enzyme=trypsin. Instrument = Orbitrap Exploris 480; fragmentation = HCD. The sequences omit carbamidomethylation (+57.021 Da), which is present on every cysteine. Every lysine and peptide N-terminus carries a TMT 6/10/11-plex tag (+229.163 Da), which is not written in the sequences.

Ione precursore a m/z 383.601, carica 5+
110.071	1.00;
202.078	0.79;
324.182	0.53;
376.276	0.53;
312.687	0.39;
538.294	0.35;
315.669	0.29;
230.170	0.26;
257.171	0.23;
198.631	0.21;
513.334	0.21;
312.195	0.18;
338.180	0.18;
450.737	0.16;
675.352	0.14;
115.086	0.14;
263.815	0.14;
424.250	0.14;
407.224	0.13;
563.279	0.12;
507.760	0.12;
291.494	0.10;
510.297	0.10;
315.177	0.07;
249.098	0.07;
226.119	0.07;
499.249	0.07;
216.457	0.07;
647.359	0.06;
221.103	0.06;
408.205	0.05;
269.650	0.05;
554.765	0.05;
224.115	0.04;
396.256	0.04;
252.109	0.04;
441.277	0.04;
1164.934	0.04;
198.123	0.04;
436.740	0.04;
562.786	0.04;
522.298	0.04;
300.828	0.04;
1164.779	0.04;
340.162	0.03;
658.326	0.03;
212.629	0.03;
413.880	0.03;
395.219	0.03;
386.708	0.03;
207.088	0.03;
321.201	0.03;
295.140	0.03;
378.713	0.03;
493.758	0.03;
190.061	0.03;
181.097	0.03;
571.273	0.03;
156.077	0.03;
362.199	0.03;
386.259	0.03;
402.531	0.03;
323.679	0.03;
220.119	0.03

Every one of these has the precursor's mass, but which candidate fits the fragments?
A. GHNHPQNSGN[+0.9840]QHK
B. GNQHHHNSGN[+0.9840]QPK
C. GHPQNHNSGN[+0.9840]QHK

Chosen: A (GHNHPQNSGN[+0.9840]QHK).

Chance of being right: 0.85
Could also be: GHNHPQNSGNQ[+0.9840]HK, 0.05; GHNHPQN[+0.9840]SGNQHK, 0.05
Fragment matches for the first candidate: immonium H (110.07), PQ-CO internal (198.12), b2^2+ (212.63), HN-CO internal (224.12), PQ internal (226.12), intact tag (230.17), HN internal (252.11), y2^2+ (257.17), b3^2+ (269.65), b6^3+ (300.83), y3-NH3^2+ (312.69), y3^2+ (321.20), b4^2+ (338.18), PQN internal (340.16), y1 (376.28), y4^2+ (378.71), b5^2+ (386.71), a2 (396.26), y5^2+ (407.22), y9^3+ (413.88), b2 (424.25), b6^2+ (450.74), b7^2+ (507.76), a3 (510.30), y2 (513.33), b3 (538.29), y8-H2O^2+ (562.79), y8-NH3^2+ (563.28), b9-NH3^2+ (571.27), a4 (647.36), b4-NH3 (658.33), b4 (675.35)